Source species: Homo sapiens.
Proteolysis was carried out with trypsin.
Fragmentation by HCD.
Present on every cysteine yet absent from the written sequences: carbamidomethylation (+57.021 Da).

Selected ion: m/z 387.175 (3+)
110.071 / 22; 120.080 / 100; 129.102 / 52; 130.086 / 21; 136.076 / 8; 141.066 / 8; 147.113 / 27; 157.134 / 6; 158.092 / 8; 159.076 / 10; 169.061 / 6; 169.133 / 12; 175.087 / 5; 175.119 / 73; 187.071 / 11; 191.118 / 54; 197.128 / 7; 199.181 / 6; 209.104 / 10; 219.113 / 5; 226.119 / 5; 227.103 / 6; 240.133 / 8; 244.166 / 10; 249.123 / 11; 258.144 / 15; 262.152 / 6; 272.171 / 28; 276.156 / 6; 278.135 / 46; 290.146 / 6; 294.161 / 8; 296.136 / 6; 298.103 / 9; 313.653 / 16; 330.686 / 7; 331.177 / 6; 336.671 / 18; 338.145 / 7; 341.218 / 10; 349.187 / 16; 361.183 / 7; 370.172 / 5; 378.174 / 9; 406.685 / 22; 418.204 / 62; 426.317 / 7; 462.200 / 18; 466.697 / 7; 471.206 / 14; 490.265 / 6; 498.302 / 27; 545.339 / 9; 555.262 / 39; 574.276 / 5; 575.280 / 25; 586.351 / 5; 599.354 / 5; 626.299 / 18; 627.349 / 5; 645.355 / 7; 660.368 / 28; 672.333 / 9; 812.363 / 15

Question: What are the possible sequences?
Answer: AFEGQ[+0.9840]AHGADR
Match confidence: firm

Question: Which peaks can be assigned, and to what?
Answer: 110.07 = immonium H, 120.08 = immonium F, 158.09 = y1-NH3, 159.08 = internal EG-CO, 169.06 = internal EG-H2O, 175.12 = y1, 187.07 = internal EG, 191.12 = a2, 209.10 = internal AH, 219.11 = b2, 278.14 = y5²⁺, 290.15 = y2, 313.65 = y6²⁺, 338.15 = internal Q[+0.9840]AH, 361.18 = y3, 378.17 = y7²⁺, 406.69 = y8²⁺, 418.20 = y4, 462.20 = y9-H2O²⁺, 471.21 = y9²⁺, 555.26 = y5, 626.30 = y6, 812.36 = y8